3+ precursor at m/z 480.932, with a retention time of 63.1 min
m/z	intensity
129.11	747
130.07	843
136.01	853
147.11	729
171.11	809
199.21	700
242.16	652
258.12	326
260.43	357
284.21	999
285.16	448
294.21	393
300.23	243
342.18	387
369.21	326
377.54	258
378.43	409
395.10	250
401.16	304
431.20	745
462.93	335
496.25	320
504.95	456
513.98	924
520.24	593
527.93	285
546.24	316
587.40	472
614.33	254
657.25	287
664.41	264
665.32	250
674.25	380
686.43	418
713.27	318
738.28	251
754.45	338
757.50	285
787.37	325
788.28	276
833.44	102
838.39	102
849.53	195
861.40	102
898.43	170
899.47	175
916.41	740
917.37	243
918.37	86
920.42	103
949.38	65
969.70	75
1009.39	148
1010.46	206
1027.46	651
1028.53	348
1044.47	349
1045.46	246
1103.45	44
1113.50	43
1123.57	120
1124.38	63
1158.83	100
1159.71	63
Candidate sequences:
1. LGLIQELQDFHK (almost certain)
Calculated mass: 1439.7773 Da | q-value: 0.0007 | Protein match: tRNA dimethylallyltransferase (trit1.L, A0A1L8HFZ0) | Protein positions: 254-265 | Protein's organism: Xenopus laevis | Observed mass: 1439.774 Da | Stretches of unproven order: F10-H11
Interpreted peaks: 129.11: y1-H2O+; 147.11: y1+; 171.11: b2+; 284.21: b3+ or y2+; 431.20: y3+; 546.24: y4+; 657.25: y5-NH3+; 664.41: y11++; 674.25: y5+; 787.37: y6+; 898.43: y7-H2O+; 916.41: y7+; 917.37: y7+ 13C; 1010.46: b9+; 1044.47: y8+; 1045.46: y8+ 13C

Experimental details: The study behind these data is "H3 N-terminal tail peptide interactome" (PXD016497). Sampled organism(s): Xenopus laevis. The sample: material: egg extract; extract: biotinylated H3.3 N-terminal tail peptide pull-down, streptavidin beads. enzyme=trypsin. The measurements used Orbitrap Fusion as the mass spectrometer and HCD for fragmentation. Fragment masses are of low resolution, good to about 0.5 m/z.